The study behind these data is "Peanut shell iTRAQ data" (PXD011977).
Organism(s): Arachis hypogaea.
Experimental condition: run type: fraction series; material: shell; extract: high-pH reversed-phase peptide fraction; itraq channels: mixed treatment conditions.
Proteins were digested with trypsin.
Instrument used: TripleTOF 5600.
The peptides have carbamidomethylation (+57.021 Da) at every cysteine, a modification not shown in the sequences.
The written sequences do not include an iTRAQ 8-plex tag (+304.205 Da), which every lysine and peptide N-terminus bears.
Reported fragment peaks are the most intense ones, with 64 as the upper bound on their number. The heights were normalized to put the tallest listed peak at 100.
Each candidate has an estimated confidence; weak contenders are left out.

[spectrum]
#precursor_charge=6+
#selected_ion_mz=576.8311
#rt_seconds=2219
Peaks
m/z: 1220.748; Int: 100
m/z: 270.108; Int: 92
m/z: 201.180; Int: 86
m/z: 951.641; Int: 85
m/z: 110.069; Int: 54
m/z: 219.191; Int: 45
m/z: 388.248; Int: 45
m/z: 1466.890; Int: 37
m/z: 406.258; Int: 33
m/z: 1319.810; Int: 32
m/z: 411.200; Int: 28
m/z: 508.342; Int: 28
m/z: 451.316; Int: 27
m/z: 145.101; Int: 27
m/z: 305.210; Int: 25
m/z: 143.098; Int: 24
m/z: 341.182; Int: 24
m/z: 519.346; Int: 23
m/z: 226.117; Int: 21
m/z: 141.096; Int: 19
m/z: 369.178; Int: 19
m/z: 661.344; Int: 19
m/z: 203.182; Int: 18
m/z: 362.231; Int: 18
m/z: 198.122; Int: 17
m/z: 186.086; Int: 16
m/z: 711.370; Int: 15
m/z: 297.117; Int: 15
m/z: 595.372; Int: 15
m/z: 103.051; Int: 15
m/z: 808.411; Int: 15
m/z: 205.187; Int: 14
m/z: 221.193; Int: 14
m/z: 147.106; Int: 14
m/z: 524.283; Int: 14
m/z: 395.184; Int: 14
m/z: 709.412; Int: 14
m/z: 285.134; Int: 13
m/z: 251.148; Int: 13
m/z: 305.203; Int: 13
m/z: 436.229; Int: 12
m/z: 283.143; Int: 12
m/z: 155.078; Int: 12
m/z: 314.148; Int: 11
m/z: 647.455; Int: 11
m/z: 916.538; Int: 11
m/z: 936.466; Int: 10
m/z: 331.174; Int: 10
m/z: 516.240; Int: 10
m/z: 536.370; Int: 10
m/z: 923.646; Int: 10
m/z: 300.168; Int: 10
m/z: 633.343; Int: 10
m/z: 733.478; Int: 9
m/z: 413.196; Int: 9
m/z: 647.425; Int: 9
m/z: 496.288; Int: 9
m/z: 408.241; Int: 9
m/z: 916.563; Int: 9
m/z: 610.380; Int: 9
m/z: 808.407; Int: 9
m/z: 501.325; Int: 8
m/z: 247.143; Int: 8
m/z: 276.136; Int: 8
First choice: TLKPGDVFVFPQGQLHFQVNSGK, 0.90
Modifications: only the fixed ones | Mass error: -1.8 ppm | Explained intensity: 51% | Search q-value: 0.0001 | Observed mass: 3454.943 Da | Order not shown by the fragments: P4-D6, V9-V19
Fragment annotation: 1220.748 b6+; 270.108 PGD internal; 951.641 b3+; 110.069 immonium H; 1466.890 b8+; 406.258 b1+; 1319.810 b7+; 411.200 PQGQ internal; 508.342 y2+; 451.316 y1+; 305.210 whole tag; 519.346 b2+; 369.178 PGDV internal; 661.344 PQGQLH internal; 595.372 y3+; 524.283 PQGQL internal; 709.412 y4+; 436.229 GQLH internal; 314.148 QGQ internal; 916.538 b19+++; 923.646 a3+; 413.196 HFQ internal; 501.325 b2-H2O+